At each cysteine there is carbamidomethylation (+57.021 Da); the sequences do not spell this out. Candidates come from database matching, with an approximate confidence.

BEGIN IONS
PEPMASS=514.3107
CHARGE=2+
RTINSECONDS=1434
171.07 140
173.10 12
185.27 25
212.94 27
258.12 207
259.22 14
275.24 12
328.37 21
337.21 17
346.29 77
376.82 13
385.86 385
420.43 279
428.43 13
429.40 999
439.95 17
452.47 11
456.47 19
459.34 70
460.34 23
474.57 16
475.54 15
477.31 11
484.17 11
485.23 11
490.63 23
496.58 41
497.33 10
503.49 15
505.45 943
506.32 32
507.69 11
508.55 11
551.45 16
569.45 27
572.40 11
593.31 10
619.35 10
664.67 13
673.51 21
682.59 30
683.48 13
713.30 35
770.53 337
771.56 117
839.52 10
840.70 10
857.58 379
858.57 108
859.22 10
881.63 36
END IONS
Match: GISPTLLAQK (high)
Formula: C46H82N12O14
Calculated mass: 1026.6073 Da
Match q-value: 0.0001
Protein: Uncharacterized protein (Tb08.5H5.480, Q57UJ2)
Residues whose order the peaks leave open: G1-I2, T5-L6, A8-Q9
Peak labels:
* 171.07 = b2
* 258.12 = b3
* 346.29 = y3
* 385.86 = y7²⁺
* 420.43 = y8-H2O²⁺
* 429.40 = y8²⁺
* 459.34 = y4
* 460.34 = y4 13C
* 505.45 = p-H2O²⁺
* 569.45 = b6
* 673.51 = y6
* 682.59 = b7
* 683.48 = b7 13C
* 770.53 = y7
* 771.56 = y7 13C
* 857.58 = y8
* 858.57 = y8 13C
* 881.63 = b9

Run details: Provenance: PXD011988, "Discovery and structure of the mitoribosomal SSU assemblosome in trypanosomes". Organism of origin: Trypanosoma brucei brucei TREU927. The sample: strain: TREU927; material: affinity-purified mitoribosomal small subunit assembly intermediate. Proteins were cut into peptides with trypsin. Measured on LTQ Orbitrap Elite. Fragment masses are of low resolution, good to about 0.5 m/z.